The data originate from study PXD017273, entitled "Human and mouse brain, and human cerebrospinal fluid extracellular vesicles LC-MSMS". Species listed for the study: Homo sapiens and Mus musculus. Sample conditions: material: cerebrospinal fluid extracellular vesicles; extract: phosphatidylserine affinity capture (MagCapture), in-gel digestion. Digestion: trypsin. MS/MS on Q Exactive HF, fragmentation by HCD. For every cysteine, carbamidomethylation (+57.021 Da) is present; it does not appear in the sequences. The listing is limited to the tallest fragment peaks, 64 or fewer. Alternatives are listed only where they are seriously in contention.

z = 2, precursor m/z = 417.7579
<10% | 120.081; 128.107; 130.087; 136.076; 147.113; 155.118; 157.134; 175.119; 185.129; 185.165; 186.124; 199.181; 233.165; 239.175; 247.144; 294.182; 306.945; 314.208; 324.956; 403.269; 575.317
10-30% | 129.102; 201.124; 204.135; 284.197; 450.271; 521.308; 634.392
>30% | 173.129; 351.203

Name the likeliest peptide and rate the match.
TVLAVFGK (confidence 99%)

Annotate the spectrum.
120.08 (imm. F); 129.10 (y1-H2O+); 130.09 (y1-NH3+); 147.11 (y1+); 157.13 (internal LA-CO); 173.13 (a2+); 185.13 (internal LA); 186.12 (y2-H2O+); 201.12 (b2+); 204.14 (y2+); 247.14 (internal VF); 284.20 (internal VLA); 314.21 (b3+); 351.20 (y3+); 450.27 (y4+); 521.31 (y5+); 634.39 (y6+)

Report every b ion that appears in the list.
b2 and b3.

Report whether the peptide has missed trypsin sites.
There are none.

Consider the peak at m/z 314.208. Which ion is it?
Peak m/z 314.208 -> b3+: the first 3 residues (TVL), charge 1+.

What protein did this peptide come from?
Organic anion transporter 3 (SLC22A8, Q8TCC7, Homo sapiens), residues 412 to 419.